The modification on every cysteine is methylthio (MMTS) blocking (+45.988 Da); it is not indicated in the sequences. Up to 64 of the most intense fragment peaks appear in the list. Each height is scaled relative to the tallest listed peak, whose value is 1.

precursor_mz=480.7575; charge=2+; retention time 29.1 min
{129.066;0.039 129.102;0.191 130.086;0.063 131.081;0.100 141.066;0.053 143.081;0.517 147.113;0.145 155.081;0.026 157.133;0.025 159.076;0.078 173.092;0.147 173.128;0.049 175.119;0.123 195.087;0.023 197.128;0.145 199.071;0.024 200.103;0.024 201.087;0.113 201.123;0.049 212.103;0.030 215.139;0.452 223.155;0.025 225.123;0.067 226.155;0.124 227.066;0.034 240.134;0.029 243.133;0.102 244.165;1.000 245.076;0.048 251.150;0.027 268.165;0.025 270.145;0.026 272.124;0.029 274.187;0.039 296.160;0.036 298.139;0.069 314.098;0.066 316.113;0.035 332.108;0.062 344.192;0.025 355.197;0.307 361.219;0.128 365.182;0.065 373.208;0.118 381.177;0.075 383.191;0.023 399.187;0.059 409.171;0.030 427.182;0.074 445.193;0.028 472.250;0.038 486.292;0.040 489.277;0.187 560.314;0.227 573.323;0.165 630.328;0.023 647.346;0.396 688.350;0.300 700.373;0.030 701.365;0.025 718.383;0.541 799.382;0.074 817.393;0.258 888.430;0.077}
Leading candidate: ELASAQSVR
Chance of being right: 0.99
Modifications: none | Elemental formula: C39H69N13O15 | Theoretical neutral mass: 959.5036 Da | Error: -3.3 ppm | Observed mass: 959.500 Da
Matched peaks: y1 at 175.119, a2 at 215.139, b2-H2O at 225.123, b2 at 243.133, y2 at 274.187, b3-H2O at 296.160, y3-NH3 at 344.192, y3 at 361.219, b4-H2O at 383.191, parent-NH3^2+ at 472.250, y4 at 489.277, y5 at 560.314, y6 at 647.346, y7-H2O at 700.373, y7 at 718.383
Likely also present: AAEDSIEPK (2+, m/z 480.24): b2 at 143.081, y1 at 147.113, y2 at 244.165, b3 at 272.124, y3 at 373.208, y4 at 486.292, y5 at 573.323, y6 at 688.350, y7 at 817.393, y8 at 888.430

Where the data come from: Derived from Marchantia polymorpha. Digestion was done with trypsin. Instrument: Orbitrap Exploris 480, HCD.